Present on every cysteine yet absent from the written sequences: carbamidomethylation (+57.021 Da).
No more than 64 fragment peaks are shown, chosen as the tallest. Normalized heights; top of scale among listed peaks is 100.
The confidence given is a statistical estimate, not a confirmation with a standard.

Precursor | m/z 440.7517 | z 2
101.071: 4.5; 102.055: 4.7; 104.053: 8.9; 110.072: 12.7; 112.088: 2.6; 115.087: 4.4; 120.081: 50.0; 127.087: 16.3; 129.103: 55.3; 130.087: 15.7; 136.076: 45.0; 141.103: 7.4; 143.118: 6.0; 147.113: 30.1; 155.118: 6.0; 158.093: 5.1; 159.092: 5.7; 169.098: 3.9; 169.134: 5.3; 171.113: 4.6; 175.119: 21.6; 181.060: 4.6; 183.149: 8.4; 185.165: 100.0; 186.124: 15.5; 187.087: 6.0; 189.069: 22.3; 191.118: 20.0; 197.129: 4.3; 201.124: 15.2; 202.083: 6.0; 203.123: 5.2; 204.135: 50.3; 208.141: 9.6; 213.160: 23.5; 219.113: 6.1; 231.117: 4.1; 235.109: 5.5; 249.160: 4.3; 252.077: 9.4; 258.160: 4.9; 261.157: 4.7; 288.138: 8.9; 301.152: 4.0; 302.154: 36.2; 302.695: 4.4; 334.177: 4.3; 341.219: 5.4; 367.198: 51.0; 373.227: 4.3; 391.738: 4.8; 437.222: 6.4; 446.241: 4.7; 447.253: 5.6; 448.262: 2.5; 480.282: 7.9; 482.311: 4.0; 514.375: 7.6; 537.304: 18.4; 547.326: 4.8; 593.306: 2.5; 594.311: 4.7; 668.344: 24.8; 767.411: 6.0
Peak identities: y(1) = 147.113 | y(2) = 204.135 | y(3) = 367.198 | y(4) = 480.282 | y(5) = 537.304 | y(6) = 668.344 | y(7) = 767.411 | b(2) = 213.160 | y(1)-H2O = 129.103 | y(1)-NH3 = 130.087 | y(2)-H2O = 186.124 | a(2) = 185.165 | int GL-CO = 143.118 | int GL = 171.113 | int MG = 189.069 | int VM-CO = 203.123 | int VM = 231.117 | int VMG = 288.138 | int MGL = 302.154 | int GLY = 334.177 | M immonium = 104.053 | Y immonium = 136.076
Possible sequences:
1. IVMGLYGK (near certain)
Modified residues: none; Elemental formula: C41H69N9O10S; Calculated monoisotopic mass: 879.4888 Da; Precursor mass error: +0.0 ppm; Backbone bonds with an ion: 7 of 7; From protein: Peptidyl-prolyl cis-trans isomerase B (cpr2, Q7S7Z6); Residues: 51-58; Observed mass: 879.489 Da; Order taken from the database: none

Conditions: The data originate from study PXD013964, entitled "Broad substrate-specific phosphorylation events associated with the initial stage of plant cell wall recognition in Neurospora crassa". Sample species: Neurospora crassa. The proteins had been digested by trypsin. Measurements were performed with Q Exactive as the instrument.